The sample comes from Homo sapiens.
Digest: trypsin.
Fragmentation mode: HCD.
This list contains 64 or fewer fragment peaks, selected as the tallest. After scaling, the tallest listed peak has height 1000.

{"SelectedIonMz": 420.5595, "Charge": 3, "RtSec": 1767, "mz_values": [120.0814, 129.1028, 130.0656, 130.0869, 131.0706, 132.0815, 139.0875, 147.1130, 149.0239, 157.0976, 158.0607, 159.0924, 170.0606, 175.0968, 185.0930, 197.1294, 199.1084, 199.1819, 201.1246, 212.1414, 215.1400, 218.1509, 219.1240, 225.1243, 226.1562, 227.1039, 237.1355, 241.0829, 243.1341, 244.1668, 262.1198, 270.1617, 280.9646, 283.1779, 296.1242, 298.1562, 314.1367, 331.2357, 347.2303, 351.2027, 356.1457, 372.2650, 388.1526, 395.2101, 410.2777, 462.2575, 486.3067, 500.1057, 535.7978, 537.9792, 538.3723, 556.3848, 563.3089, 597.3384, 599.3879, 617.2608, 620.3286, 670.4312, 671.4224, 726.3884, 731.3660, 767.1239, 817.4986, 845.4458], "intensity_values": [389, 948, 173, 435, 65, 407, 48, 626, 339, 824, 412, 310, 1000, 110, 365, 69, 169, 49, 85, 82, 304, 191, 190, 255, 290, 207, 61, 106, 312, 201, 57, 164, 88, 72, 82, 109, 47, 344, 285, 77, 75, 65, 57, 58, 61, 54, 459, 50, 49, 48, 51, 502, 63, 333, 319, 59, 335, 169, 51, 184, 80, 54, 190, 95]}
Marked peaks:
147.1130 → y1
218.1509 → y2
331.2357 → y3
556.3848 → y5
670.4312 → y6
817.4986 → y7
185.0930 → b2
314.1367 → b3
129.1028 → y1-H2O
130.0869 → y1-NH3
201.1246 → y2-NH3
296.1242 → b3-H2O
157.0976 → a2
356.1457 → internal PEE
410.2777 → internal PKLA
617.2608 → internal PEEFN
120.0814 → imm(F)
Leading candidate: SPEEFNPKLAK
Confidence: secure
Chemical formula: C57H90N14O18; Calculated monoisotopic mass: 1258.6558 Da; Backbone bonds with an ion: 8 of 10; Residues the ladder does not order: S1-P2, P7-K8